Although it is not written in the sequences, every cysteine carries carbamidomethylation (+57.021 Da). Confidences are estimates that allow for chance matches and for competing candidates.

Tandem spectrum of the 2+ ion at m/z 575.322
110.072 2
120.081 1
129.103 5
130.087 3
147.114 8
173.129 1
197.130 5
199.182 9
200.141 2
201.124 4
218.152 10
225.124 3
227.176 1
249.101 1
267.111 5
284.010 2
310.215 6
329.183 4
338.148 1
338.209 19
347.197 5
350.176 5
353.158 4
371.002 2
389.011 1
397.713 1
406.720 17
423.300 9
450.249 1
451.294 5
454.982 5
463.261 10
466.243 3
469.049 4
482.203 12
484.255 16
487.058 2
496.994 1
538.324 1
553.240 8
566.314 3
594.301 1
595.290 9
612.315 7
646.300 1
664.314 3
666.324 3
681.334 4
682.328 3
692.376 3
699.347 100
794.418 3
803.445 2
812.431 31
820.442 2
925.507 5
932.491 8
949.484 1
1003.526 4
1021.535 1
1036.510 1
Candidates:
1. [-17.0265]-QLLISQHEAK: very high
Backbone bonds with an ion: 8 of 9
Neutral mass: 1148.629 Da
Identified fragments:
  110.072 imm(H)
  129.103 y1-18
  130.087 y1-17
  147.114 y1
  197.130 a2
  199.182 internal LL-28
  200.141 y2-18
  201.124 y2-17
  218.152 y2
  225.124 b2
  227.176 internal LL
  249.101 internal HE-18
  267.111 internal HE
  310.215 a3
  329.183 y3-18
  338.148 internal HEA
  338.209 b3
  347.197 y3
  350.176 y6^2
  353.158 internal SQH
  397.713 y7-18^2
  406.720 y7^2
  423.300 a4
  451.294 b4
  463.261 y8^2
  466.243 y4-18
  482.203 internal SQHE
  484.255 y4
  538.324 b5
  566.314 precursor-18^2
  594.301 y5-18
  595.290 y5-17
  612.315 y5
  681.334 y6-18
  699.347 y6
  794.418 y7-18
  803.445 b7
  812.431 y7
  925.507 y8
  932.491 b8
  1003.526 b9

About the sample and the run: Sample: Homo sapiens. The peptide ions were fragmented by HCD.